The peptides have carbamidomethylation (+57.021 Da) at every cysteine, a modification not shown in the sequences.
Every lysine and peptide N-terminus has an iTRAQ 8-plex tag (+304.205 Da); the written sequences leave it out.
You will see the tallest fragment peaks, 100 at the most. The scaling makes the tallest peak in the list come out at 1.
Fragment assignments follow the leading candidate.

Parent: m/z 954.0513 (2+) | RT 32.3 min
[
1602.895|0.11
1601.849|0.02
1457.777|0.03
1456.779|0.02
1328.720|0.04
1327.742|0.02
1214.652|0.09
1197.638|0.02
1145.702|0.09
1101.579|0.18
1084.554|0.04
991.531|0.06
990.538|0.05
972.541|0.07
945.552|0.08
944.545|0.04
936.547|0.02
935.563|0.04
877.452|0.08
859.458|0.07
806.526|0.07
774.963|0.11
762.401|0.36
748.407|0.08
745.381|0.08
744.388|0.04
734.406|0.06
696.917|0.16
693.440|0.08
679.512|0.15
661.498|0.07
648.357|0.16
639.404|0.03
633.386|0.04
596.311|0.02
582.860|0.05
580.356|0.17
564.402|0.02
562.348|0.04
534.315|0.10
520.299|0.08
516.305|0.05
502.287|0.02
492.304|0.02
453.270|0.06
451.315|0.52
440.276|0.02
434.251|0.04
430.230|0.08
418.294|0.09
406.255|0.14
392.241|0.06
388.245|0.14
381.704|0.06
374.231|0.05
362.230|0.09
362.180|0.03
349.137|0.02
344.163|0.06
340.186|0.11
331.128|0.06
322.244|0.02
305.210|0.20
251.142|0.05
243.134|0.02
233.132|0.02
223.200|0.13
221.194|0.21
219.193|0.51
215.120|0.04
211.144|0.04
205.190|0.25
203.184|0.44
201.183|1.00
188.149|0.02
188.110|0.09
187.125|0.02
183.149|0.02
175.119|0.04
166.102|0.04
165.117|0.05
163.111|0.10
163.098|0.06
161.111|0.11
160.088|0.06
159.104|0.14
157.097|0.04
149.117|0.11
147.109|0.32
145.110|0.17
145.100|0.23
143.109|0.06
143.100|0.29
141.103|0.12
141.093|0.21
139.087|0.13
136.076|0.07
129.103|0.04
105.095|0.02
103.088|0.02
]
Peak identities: y1 (451.315) | y2 (580.356) | y3 (693.440) | y4 (806.526) | y5 (935.563) | y7 (1145.702) | b1 (406.255) | b2 (534.315) | b3 (648.357) | b4 (762.401) | b5 (859.458) | b6 (972.541) | b7 (1101.579) | b8 (1214.652) | b9 (1327.742) | b10 (1456.779) | y2-H2O (562.348) | b2-H2O (516.305) | b4-H2O (744.388) | b4-NH3 (745.381) | b7-NH3 (1084.554) | b8-NH3 (1197.638) | a4 (734.406) | a6 (944.545) | internal-PLE (340.186) | internal-PLEL (453.270) | tag ion (305.210) | b10 13C (1457.777)
Interpretation: TQNNPLELIEK - 0.99
Elemental formula: C70[13C]14H143N21[15N]2O26
Theoretical neutral mass: 1906.0985 Da
Precursor mass error: -5.5 ppm
Bonds covered: 10 of 10
From protein: non-specific serine/threonine protein kinase (kaiC, B0JQ11)
Protein positions: 2-12
Organism: Microcystis aeruginosa
Observed mass: 1906.088 Da

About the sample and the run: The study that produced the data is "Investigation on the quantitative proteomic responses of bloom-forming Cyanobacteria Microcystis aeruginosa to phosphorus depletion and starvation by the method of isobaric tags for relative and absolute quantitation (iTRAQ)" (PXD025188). organism=Microcystis aeruginosa. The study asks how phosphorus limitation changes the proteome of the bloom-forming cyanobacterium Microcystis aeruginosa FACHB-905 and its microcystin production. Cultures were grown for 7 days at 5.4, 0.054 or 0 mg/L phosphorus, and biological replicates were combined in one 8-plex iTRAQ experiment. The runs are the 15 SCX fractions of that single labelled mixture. Conditions of this sample: strain: FACHB-905; material: cells; medium: BG-11 with varied phosphorus; time: 7 days; mixed conditions: phosphorus 5.4 mg/L (2 replicates), 0.054 mg/L (3 replicates), 0 mg/L (3 replicates); fraction: SCX fraction 6. Proteins were proteolysed with trypsin. Instrument and fragmentation method: Q Exactive HF, HCD.